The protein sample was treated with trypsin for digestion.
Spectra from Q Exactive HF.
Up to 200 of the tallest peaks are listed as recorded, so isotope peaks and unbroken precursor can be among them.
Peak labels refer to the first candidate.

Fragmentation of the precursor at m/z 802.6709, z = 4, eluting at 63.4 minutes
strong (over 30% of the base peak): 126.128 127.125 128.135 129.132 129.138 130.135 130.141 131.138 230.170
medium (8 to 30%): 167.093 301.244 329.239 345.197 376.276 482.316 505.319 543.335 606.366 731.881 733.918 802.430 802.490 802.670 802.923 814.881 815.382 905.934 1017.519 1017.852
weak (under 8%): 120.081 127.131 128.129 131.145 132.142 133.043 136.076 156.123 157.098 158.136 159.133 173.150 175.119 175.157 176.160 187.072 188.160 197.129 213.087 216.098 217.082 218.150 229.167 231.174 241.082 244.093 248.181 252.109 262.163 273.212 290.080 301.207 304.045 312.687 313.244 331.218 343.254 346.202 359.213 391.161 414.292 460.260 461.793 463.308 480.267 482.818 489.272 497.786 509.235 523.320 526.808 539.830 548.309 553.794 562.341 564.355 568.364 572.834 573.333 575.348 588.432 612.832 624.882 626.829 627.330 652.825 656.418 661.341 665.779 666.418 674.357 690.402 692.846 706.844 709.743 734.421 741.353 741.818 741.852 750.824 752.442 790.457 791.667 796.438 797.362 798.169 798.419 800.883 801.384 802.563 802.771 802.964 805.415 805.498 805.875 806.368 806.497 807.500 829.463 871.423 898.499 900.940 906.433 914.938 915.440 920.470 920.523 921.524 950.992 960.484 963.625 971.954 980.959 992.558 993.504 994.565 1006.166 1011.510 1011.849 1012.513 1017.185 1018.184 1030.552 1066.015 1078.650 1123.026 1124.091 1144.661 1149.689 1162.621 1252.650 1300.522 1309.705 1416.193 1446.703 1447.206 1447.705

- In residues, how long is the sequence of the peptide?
  Number of residues: 21.

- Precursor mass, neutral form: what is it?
  The neutral mass is 3206.654 Da, from (m/z − 1.00728) × 4.

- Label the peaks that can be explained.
  y1 376.276; y2 505.319; y3 606.366; y4 963.625; y4++ 482.316; y5 1078.650; y5++ 539.830; y6 1149.689; y6++ 575.348; y7++ 624.882; y8++ 690.402; y9++ 733.918; y10++ 790.457; y12++ 898.499; y20+++ 960.484; b1 329.239; b2 523.320; b2++ 262.163; b3++ 312.687; b6 994.565; b6++ 497.786; b8 1252.650; b8++ 626.829; b9++ 706.844; b11++ 814.881; b12++ 871.423; b13++ 914.938; b17++ 1123.026; b6-NH3++ 489.272; b7-NH3++ 553.794; b10-H2O++ 741.353; b11-H2O++ 805.875; b13-H2O++ 905.934; b14-NH3++ 971.954; a1 301.244; parent-H2O++++ 798.169; parent-NH3++++ 798.419; parent++++ 802.670; immonium C(cam) 133.043; tag ion 230.170; reporter 126.128; reporter 127.125; reporter 127.131; reporter 128.129; reporter 128.135; reporter 129.132; reporter 129.138; reporter 130.135; reporter 130.141; reporter 131.138; reporter 131.145; reporter isotope 132.142; tag ion isotope 231.174; y4++ isotope 482.818; b8++ isotope 627.330; y9++ isotope 734.421; b10-H2O++ isotope 741.852; parent++++ isotope 802.923; b11++ isotope 815.382; b13-H2O++ isotope 906.433; b13++ isotope 915.440

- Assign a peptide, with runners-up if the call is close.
  #1 (tmt)-VH(cam)TVRDEEC(cam)SELSMVADK(tmt)TEK(tmt)	fairly confident

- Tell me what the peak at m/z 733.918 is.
  Identity of m/z 733.918: y9++ - the last 9 residues (SMVADKTEK), charge 2+.